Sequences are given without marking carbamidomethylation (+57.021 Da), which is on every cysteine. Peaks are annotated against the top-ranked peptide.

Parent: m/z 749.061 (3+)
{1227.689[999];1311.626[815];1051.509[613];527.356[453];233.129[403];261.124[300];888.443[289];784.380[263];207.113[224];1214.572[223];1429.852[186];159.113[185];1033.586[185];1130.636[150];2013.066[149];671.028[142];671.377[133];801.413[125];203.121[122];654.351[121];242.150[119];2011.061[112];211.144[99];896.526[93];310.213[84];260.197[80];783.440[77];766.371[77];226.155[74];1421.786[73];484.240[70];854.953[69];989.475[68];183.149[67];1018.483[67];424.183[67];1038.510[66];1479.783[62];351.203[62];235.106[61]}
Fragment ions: a2 207.113; b2 235.106; y3 351.203; y18^3 671.028; y7 783.440; y8 896.526; b9 1018.483; y9 1033.586; y10 1130.636; y11 1227.689; y18 2011.061
Matches:
- SFPKDDNTLPPHLTAFIGFK, 0.90
Modifications: none; Formula: C106H157N25O29; Explained intensity: 28%; Bonds covered: 7 of 19; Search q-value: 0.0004; Precursor neutral mass: 2244.161 Da; Order not fixed by the main ion series: S1-F2, P3-L9, T14-I17, G18-K20

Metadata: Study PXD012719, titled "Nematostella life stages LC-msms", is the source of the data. The specimen is from Nematostella vectensis. The protein sample was treated with trypsin for digestion. The spectra were recorded on Q Exactive. Note that fragments of known charge are reported as if singly charged.